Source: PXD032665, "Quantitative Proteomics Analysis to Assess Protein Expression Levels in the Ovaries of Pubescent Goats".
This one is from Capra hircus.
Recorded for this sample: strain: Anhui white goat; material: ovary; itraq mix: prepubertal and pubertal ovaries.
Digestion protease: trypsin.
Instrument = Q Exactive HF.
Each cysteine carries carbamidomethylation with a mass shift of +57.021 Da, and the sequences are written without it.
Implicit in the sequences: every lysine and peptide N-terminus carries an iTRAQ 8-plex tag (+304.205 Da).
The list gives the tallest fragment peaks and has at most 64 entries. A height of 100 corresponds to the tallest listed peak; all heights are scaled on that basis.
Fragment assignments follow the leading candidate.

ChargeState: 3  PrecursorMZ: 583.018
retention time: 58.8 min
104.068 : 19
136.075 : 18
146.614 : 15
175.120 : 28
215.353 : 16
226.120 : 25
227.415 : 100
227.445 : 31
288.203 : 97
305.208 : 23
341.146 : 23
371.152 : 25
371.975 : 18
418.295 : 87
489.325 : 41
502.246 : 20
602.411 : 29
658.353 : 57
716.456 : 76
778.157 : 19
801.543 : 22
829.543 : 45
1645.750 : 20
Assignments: 175.12 y1 | 288.20 y2 | 418.30 b1 | 489.33 b2 | 602.41 b3 | 658.35 y6 | 716.46 b5 | 801.54 a6 | 829.54 b6
Interpretation: IALGGLLFPASDLR
Probability: 0.99
Other contenders: none in contention
Elemental formula: C74[13C]7H135N20[15N]O21 | Observed mass: 1746.032 Da